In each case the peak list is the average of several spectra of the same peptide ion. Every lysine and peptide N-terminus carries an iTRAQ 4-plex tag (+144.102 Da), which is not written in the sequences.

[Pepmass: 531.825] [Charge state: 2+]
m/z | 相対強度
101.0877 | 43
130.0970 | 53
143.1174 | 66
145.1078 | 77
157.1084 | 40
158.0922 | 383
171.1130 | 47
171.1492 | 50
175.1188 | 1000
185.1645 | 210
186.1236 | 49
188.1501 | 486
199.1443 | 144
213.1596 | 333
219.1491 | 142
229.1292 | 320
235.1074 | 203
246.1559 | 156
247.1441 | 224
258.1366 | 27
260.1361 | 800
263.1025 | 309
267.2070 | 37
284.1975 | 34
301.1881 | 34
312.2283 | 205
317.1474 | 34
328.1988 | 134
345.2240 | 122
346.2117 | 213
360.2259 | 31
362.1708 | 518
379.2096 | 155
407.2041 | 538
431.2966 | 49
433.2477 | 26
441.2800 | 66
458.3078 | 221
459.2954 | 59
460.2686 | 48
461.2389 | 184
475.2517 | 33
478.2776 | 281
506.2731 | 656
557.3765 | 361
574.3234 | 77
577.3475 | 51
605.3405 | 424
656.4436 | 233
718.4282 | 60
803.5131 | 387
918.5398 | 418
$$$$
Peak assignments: 175.1188: y1; 246.1559: y2; 345.2240: y3; 458.3078: y4; 557.3765: y5; 656.4436: y6; 803.5131: y7; 260.1361: b1; 407.2041: b2; 506.2731: b3; 605.3405: b4; 718.4282: b5; 157.1084: y1-H2O; 158.0922: y1-NH3; 229.1292: y2-NH3; 328.1988: y3-NH3; 441.2800: y4-NH3; 379.2096: a2; 478.2776: a3; 577.3475: a4; 143.1174: internal VA-CO; 171.1130: internal VA; 171.1492: internal VV-CO; 185.1645: internal VL-CO; 199.1443: internal VV; 213.1596: internal VL; 219.1491: internal FV-CO; 247.1441: internal FV; 284.1975: internal LVA; 312.2283: internal VVL; 346.2117: internal FVV; 459.2954: internal FVVL; 145.1078: cleaved tag
Call: DFVVLVAR
Certainty: 99%
PTMs: only the fixed ones
Molecular formula: C47[13C]3H83N12[15N]O12
Theoretical neutral mass: 1061.6355 Da
Protein match: Allene oxide synthase, chloroplastic (CYP74A, Q96242)
Location: 475-482
Taxon: Arabidopsis thaliana
Order not shown by the fragments: none

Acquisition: The biological source of the sample is Arabidopsis thaliana. MS2 fragmentation method: HCD.